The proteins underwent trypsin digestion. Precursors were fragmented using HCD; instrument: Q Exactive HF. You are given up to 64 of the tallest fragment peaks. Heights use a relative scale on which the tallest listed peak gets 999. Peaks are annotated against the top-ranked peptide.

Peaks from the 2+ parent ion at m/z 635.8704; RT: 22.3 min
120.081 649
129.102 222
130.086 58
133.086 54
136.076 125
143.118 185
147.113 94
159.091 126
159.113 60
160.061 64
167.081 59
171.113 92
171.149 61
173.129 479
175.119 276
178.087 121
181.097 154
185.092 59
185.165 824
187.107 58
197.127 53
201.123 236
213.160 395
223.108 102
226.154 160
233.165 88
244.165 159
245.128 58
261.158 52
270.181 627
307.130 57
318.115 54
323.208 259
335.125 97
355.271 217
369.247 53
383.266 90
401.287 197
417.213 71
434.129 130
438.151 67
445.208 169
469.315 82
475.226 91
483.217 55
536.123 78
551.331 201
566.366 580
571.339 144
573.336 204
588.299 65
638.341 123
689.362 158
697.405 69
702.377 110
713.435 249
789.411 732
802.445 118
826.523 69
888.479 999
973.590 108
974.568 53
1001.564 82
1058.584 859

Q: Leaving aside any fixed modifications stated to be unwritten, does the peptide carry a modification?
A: No, none.

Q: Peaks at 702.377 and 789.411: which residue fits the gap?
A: Observed difference: 87.034. Matching residue: serine (S). Residue mass: 87.032.

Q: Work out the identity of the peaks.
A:
ion	m/z
y1	175.12
y3	401.29
y5	573.34
y6	702.38
y7	789.41
y8	888.48
y9	1001.56
y10	1058.58
b2	213.16
b3	270.18
b4	383.27
a2	185.17
a4	355.27
internal-GI-28	143.12
internal-VS-28	159.11
internal-GI	171.11
internal-VS	187.11
internal-VGIV	369.25

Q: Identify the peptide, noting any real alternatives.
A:
#1 LVGIVSEGDLLR - 0.99

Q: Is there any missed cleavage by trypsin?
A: No, none.

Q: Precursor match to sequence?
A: Against the calculated m/z of 635.8719, the error is -2.4 ppm.